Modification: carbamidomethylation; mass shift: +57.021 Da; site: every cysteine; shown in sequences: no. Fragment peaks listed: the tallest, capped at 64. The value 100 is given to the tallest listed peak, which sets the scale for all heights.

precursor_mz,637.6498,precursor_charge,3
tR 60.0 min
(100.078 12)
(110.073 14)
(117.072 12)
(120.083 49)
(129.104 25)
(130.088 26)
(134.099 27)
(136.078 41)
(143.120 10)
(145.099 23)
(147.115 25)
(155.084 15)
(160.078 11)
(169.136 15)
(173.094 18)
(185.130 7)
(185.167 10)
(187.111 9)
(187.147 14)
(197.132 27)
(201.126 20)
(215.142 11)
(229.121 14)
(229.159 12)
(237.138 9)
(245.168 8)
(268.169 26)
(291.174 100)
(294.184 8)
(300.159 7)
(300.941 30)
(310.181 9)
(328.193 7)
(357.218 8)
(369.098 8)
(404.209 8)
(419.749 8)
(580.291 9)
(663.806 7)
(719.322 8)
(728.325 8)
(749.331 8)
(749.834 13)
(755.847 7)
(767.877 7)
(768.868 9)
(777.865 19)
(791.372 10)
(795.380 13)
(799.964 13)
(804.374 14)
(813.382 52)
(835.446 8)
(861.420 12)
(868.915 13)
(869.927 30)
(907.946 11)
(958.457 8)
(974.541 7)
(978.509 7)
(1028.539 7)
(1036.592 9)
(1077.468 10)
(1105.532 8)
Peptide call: ATLAVEFYPVVCGTAFK, carrying a calcium ion in place of two protons (+37.947 Da) at an undetermined site - tentative
Measured neutral mass: 1909.928 Da
Fragment matches:
(100.078 12) [none]
(110.073 14) [none]
(117.072 12) [none]
(120.083 49) [imm F]
(129.104 25) [y1-H2O]
(130.088 26) [y1-NH3]
(134.099 27) [none]
(136.078 41) [imm Y]
(143.120 10) [none]
(145.099 23) [a2]
(147.115 25) [y1]
(155.084 15) [b2-H2O]
(160.078 11) [none]
(169.136 15) [none]
(173.094 18) [b2]
(185.130 7) [none]
(185.167 10) [none]
(187.111 9) [none]
(187.147 14) [none]
(197.132 27) [none]
(201.126 20) [none]
(215.142 11) [none]
(229.121 14) [none]
(229.159 12) [none]
(237.138 9) [none]
(245.168 8) [none]
(268.169 26) [b3-H2O]
(291.174 100) [none]
(294.184 8) [y2]
(300.159 7) [none]
(300.941 30) [none]
(310.181 9) [none]
(328.193 7) [none]
(357.218 8) [b4]
(369.098 8) [none]
(404.209 8) [none]
(419.749 8) [none]
(580.291 9) [none]
(663.806 7) [none]
(719.322 8) [y12-H2O++]
(728.325 8) [y12++]
(749.331 8) [none]
(749.834 13) [none]
(755.847 7) [none]
(767.877 7) [none]
(768.868 9) [y13-H2O++]
(777.865 19) [y13++]
(791.372 10) [none]
(795.380 13) [none]
(799.964 13) [none]
(804.374 14) [y14-H2O++]
(813.382 52) [y14++]
(835.446 8) [none]
(861.420 12) [y15-NH3++]
(868.915 13) [none]
(869.927 30) [y15++]
(907.946 11) [none]
(958.457 8) [none]
(974.541 7) [none]
(978.509 7) [y9]
(1028.539 7) [none]
(1036.592 9) [none]
(1077.468 10) [none]
(1105.532 8) [none]

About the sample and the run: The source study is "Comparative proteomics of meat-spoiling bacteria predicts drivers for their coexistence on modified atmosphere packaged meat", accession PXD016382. Recorded for this sample: material: bacterial cells; medium: meat simulation medium; time: exponential growth phase. Peptides were generated by digestion with trypsin. Spectra were recorded on Q Exactive HF-X using HCD fragmentation.